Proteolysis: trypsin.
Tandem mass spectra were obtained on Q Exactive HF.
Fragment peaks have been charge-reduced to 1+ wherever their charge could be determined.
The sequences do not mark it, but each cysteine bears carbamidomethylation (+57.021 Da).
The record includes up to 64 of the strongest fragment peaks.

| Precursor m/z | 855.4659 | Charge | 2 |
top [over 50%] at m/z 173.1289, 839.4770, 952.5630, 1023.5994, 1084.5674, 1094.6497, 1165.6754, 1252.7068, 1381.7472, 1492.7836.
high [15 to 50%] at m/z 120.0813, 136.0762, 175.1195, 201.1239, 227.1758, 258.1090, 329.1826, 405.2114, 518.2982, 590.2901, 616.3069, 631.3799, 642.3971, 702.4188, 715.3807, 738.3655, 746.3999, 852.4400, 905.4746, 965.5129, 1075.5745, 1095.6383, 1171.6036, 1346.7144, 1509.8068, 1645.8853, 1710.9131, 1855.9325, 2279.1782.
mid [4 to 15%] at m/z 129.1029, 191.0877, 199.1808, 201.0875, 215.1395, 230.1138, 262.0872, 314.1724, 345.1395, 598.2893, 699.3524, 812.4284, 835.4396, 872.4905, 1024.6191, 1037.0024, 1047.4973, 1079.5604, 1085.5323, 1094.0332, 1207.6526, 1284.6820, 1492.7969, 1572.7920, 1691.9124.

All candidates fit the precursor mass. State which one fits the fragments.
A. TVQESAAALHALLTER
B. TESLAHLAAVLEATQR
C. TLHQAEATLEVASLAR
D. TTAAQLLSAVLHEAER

Answer A: TVQESAAALHALLTER.

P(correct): 99%
Annotated peaks: 175.1195 y1; 405.2114 y3; 518.2982 y4; 631.3799 y5; 702.4188 y6; 839.4770 y7; 952.5630 y8; 1023.5994 y9; 1165.6754 y11; 1252.7068 y12; 1381.7472 y13; 1509.8068 y14; 201.1239 b2; 329.1826 b3; 1079.5604 b11; 1492.7836 y14-NH3; 746.3999 y14-H2O++; 598.2893 b6-H2O; 173.1289 a2; 199.1808 int LL-CO; 215.1395 int LT; 227.1758 int LL; 230.1138 int SAA; 258.1090 int QE; 345.1395 int QES